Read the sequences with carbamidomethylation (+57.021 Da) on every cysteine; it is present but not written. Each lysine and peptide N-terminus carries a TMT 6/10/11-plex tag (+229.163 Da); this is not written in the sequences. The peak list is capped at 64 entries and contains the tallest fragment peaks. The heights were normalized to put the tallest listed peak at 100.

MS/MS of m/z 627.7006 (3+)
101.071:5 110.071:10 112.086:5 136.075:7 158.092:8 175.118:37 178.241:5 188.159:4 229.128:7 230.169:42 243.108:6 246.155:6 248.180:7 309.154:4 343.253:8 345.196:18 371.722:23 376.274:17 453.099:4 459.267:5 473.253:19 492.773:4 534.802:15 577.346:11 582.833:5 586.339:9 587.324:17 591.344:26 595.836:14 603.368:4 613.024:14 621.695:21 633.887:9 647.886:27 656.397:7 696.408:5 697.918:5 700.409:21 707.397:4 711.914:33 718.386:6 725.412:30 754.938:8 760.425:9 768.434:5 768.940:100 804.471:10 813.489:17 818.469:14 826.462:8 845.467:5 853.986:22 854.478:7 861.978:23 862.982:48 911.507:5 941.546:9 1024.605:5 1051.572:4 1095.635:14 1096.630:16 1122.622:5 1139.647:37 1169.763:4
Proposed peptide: DQLRPTQLLQNVAR (confident, 99%)
Modifications: only the fixed ones; Calculated mass: 1880.0795 Da; Explained intensity: 67%; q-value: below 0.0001; Protein's organism: Felis catus; Neutral mass: 1880.080 Da; Stretches of unproven order: P5-T6
What each peak is: 101.071 imm. Q, 112.086 imm. R-NH3, 158.092 y1-NH3+, 175.118 y1+, 229.128 y2-NH3+, 230.169 whole tag, 243.108 internal-QN, 246.155 y2+, 345.196 b1+, 371.722 b4++, 459.267 y4+, 473.253 b2+, 534.802 b7++, 582.833 b8-NH3++, 586.339 b3+, 587.324 y5+, 591.344 b8++, 621.695 p-H2O+++, 647.886 b9++, 696.408 y12-NH3++, 700.409 y6+, 711.914 b10++, 725.412 b4-NH3+, 760.425 b11-NH3++, 768.940 b11++, 813.489 y7+, 818.469 b12++, 845.467 b13-NH3++, 853.986 b13++, 941.546 y8+, 1051.572 b7-NH3+, 1122.622 y10-NH3+, 1139.647 y10+

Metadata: The sample was obtained from Felis catus. Experimental condition: material: kidney cortex. Cleaved with trypsin. Measured on Orbitrap Fusion Lumos.